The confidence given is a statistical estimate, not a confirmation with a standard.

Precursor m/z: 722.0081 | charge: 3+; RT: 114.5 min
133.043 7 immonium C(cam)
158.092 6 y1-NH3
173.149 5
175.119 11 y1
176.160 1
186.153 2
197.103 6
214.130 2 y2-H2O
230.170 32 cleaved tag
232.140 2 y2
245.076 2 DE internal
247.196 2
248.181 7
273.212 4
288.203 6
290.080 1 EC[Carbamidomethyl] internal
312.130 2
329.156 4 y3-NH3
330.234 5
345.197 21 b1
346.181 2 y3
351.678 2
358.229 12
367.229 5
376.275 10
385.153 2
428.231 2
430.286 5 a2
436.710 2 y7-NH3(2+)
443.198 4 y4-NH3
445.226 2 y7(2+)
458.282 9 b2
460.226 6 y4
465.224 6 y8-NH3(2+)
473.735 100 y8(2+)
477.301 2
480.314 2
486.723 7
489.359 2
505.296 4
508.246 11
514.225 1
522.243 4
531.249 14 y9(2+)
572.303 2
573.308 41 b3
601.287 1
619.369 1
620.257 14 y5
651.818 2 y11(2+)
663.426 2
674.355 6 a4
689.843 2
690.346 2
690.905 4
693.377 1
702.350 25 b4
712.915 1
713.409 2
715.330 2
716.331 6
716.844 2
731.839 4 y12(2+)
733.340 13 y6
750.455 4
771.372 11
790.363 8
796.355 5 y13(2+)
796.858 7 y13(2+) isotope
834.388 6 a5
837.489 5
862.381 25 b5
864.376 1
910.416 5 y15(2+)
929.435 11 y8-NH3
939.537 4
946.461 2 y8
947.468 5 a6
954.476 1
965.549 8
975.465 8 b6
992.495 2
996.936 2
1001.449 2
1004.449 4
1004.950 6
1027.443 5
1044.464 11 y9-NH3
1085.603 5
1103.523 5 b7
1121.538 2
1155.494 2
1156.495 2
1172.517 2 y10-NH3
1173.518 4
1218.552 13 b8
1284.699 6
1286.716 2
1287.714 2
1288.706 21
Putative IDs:
  [TMT6plex]-DIDEC[Carbamidomethyl]LQN[Deamidated]GRIC[Carbamidomethyl]NNGR | 99%
Modifications: a TMT 6/10/11-plex tag on the N-terminus, carbamidomethylation on C5, deamidation on N8 and carbamidomethylation on C12 | Elemental formula: C82[13C]4H143N28[15N]O32S2 | Intensity explained: 65% | Bond coverage: 15 of 15 | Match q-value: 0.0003 | Source protein: Fibrillin-1 (FBN1, P35555) | Position in protein: 530-545 | Protein's organism: Homo sapiens | Observed mass: 2163.002 Da

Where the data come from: Sample origin: Homo sapiens. Conditions of this sample: material: lung tissue; clinical group: never-smoker lung adenocarcinoma without EGFR or ALK alteration; extract: tryptic peptides, high-pH reversed-phase fraction, global proteome; fraction: 11. The digestion used trypsin. Data were collected with HCD fragmentation on Q Exactive.